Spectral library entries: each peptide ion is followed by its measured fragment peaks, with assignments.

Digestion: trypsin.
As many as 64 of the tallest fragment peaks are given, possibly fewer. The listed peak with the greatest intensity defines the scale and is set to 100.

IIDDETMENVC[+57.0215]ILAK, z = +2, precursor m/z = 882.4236
218.143 | 5
227.172 | 4 b_2
262.126 | 6
267.110 | 4
323.662 | 3
326.160 | 3
331.224 | 10
331.240 | 5
342.197 | 5 b_3
344.144 | 3 internal IDD
346.123 | 5 internal DET
360.100 | 7 internal DDE
413.191 | 4
432.216 | 4
444.315 | 6 y_4
457.207 | 3
457.228 | 8 b_4
460.232 | 3
515.289 | 3
523.271 | 4
574.237 | 6
580.346 | 3
586.259 | 3 b_5
587.272 | 9
590.298 | 3
593.190 | 3
600.312 | 4
604.343 | 28 y_5
641.301 | 3
652.292 | 5
669.296 | 4 b_6-H2O
687.316 | 10 b_6
696.817 | 4
699.875 | 5
703.326 | 4 y_12-NH3(2+)
703.411 | 4 y_6
705.274 | 3
707.325 | 4
707.343 | 3
717.310 | 6
761.319 | 4
769.225 | 3
769.833 | 5
773.844 | 3
800.340 | 4 b_7-H2O
817.457 | 27 y_7
818.357 | 18 b_7
825.882 | 5 y_14(2+)
830.411 | 4
852.439 | 4
855.371 | 3
865.909 | 3
884.432 | 12
912.133 | 4
933.446 | 3
946.508 | 4 y_8
947.496 | 4
1077.558 | 3 y_9
1160.490 | 4 b_10
1178.572 | 5 y_10
1745.839 | 14
1762.714 | 11
1762.916 | 19
1763.844 | 100 precursor
How sure: 0.99

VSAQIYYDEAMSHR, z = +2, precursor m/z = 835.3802
240.129 | 3 b_3-H2O
287.130 | 3 internal SAQ
288.134 | 3
308.188 | 1
312.175 | 5 y_2
355.193 | 1
358.203 | 3 a_4
368.184 | 1 b_4-H2O
369.174 | 1 b_4-NH3
372.215 | 2
377.211 | 1
386.198 | 14 b_4
399.204 | 7 y_3
400.215 | 5 internal SAQI
454.263 | 3
471.286 | 7 a_5
482.259 | 2 b_5-NH3
486.262 | 1
499.280 | 15 b_5
530.239 | 1 y_4
534.284 | 3
546.246 | 2
563.278 | 1
564.278 | 3
577.234 | 1 y_9-H2O(2+)
601.282 | 6 y_5
617.324 | 1
644.333 | 2 b_6-H2O
662.312 | 1
662.344 | 5 b_6
697.807 | 1 y_11-H2O(2+)
698.300 | 3 y_11-NH3(2+)
706.810 | 4 y_11(2+)
712.311 | 2 y_6-H2O
725.292 | 1
730.325 | 8 y_6
780.393 | 1
785.848 | 4 y_13(2+)
825.425 | 1 b_7
845.354 | 8 y_7
845.376 | 1
940.428 | 1 b_8
1008.414 | 12 y_8
1171.477 | 16 y_9
1271.549 | 1 b_11
1284.564 | 2 y_10
1285.566 | 3
1483.657 | 8 y_12
1554.668 | 2
1570.688 | 14 y_13
1651.731 | 11
1669.754 | 100 precursor
1672.860 | 4
How sure: 0.99